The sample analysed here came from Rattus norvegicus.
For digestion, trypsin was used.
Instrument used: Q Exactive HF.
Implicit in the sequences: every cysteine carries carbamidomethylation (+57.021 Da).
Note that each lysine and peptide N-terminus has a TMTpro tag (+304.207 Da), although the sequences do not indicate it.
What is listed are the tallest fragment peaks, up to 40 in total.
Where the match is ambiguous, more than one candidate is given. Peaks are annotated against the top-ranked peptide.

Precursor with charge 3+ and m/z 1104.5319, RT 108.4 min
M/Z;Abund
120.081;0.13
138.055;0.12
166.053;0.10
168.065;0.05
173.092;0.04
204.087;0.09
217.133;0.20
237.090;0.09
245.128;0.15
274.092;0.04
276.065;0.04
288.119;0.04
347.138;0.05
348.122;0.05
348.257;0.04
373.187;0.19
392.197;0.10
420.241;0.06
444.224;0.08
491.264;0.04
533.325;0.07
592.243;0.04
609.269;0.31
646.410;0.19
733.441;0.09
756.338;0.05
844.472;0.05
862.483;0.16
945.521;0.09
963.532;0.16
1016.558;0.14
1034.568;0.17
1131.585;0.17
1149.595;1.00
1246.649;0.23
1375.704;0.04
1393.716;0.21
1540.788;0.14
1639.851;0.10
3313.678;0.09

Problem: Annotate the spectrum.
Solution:
ion	m/z
b8+	1149.60
y5+	609.27
b9+	1246.65
b10+	1393.72
internal PF-CO	217.13
b3+	646.41
internal PFQ	373.19
b8-H2O+	1131.59
b7+	1034.57
b5+	862.48
b6+	963.53
internal PF	245.13
b7-H2O+	1016.56
b11+	1540.79
Imm-F	120.08
y1+	166.05
b12+	1639.85
internal PFF	392.20
b6-H2O+	945.52
b4+	733.44
y2+	237.09
internal PFQA	444.22
b2+	533.33
b1+	420.24
y3-H2O+	347.14
y3-NH3+	348.12
b5-H2O+	844.47
y6+	756.34
y5-NH3+	592.24
y2-CH4SO+	173.09
internal CD	276.07
internal TAD	288.12
internal PFFV	491.26
b10-H2O+	1375.70

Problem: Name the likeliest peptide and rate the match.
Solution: DLLSETADPFFVLNSDVICDFPFQAM[+15.9949]
Confidence: near certain, 99%